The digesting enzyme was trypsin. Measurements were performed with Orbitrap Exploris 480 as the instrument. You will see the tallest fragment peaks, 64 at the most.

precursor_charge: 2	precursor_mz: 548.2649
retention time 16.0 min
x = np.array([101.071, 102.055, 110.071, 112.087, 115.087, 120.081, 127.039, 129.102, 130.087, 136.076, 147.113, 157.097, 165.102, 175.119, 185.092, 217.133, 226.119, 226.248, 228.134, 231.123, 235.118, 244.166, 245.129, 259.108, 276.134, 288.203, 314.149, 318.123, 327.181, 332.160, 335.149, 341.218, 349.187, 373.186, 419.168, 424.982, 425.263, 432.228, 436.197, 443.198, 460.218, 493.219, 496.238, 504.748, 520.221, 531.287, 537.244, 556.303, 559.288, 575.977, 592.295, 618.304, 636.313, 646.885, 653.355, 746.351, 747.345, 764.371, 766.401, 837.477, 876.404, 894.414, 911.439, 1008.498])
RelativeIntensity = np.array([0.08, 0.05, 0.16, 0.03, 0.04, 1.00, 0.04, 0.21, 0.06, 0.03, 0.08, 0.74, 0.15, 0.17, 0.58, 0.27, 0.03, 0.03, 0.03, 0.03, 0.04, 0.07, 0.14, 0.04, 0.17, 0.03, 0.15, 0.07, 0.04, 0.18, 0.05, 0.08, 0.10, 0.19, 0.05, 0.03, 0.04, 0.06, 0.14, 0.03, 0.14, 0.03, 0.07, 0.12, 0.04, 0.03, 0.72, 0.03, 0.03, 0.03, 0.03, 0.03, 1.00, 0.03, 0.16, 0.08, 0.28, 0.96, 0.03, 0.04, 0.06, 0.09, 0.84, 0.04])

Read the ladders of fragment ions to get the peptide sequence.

Precursor m/z 548.2649, charge 2+, neutral mass 1094.515 Da.

Starting from water plus a proton (19.018), the y series reads from the C-terminus:
y1 175.119: +156.101 = R
y2 335.149: +160.030 = C(+57.02)
y3 436.197: +101.048 = T
y4 537.244: +101.047 = T
y5 636.313: +99.069 = V
y6 764.371: +128.058 = Q
y7 911.439: +147.068 = F
y8 1008.498: +97.059 = P
MH+ - last y ion: 87.02 = S

b-ion ladder, read starting at the N-terminus, from a single proton (1.007):
b2 185.092: +184.085 = possibly P + S (order not shown)
b3 332.160: +147.068 = F
b4 460.218: +128.058 = Q
b5 559.288: +99.070 = V

Matched peptide: SPFQVTTC[Carbamidomethyl]R. Calculated mass: 1094.518 Da.

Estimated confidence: 99%
Assignments:
175.119: y1
335.149: y2
436.197: y3
537.244: y4
636.313: y5
764.371: y6
911.439: y7
1008.498: y8
504.748: y8++
185.092: b2
332.160: b3
460.218: b4
559.288: b5
318.123: y2-NH3
419.168: y3-NH3
520.221: y4-NH3
618.304: y5-H2O
747.345: y6-NH3
894.414: y7-NH3
496.238: y8-NH3++
314.149: b3-H2O
157.097: a2
217.133: internal PF-CO
228.134: internal QV
245.129: internal PF
276.134: internal FQ
373.186: internal PFQ
101.071: imm(Q)
112.087: imm(R-NH3)
120.081: imm(F)